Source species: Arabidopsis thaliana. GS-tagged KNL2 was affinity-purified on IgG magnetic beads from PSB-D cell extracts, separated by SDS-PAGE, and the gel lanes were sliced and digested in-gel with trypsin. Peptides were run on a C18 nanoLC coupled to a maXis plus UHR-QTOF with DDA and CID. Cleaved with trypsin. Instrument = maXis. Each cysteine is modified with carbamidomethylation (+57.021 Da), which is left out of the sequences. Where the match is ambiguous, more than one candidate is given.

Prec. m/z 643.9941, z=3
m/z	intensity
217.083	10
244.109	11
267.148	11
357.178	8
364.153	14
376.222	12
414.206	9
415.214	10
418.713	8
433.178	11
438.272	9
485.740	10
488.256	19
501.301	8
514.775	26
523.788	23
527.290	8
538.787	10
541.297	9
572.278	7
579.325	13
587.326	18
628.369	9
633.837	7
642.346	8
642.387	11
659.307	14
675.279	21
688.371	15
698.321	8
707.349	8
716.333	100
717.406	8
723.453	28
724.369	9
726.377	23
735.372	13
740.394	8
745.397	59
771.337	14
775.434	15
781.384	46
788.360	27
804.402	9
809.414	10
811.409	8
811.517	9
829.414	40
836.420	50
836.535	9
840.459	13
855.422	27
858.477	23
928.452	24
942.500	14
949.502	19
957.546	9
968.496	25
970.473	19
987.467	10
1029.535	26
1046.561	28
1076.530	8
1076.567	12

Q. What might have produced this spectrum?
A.
1) M[+15.9949]DGIQNLISLIGSSSHNK [0.99]

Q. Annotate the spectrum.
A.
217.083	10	?
244.109	11	?
267.148	11	?
357.178	8	?
364.153	14	?
376.222	12	?
414.206	9	?
415.214	10	y8++
418.713	8	?
433.178	11	b4
438.272	9	?
485.740	10	?
488.256	19	?
501.301	8	?
514.775	26	?
523.788	23	?
527.290	8	?
538.787	10	?
541.297	9	?
572.278	7	y5
579.325	13	?
587.326	18	?
628.369	9	?
633.837	7	?
642.346	8	?
642.387	11	?
659.307	14	y6
675.279	21	b6
688.371	15	?
698.321	8	y7-H2O
707.349	8	?
716.333	100	y7
717.406	8	?
723.453	28	?
724.369	9	?
726.377	23	?
735.372	13	?
740.394	8	y14-H2O++
745.397	59	?
771.337	14	b7-NH3
775.434	15	?
781.384	46	?
788.360	27	b7
804.402	9	?
809.414	10	?
811.409	8	y8-H2O
811.517	9	?
829.414	40	y8
836.420	50	?
836.535	9	?
840.459	13	?
855.422	27	?
858.477	23	?
928.452	24	?
942.500	14	y9
949.502	19	?
957.546	9	?
968.496	25	?
970.473	19	b9-H2O
987.467	10	?
1029.535	26	y10
1046.561	28	?
1076.530	8	?
1076.567	12	?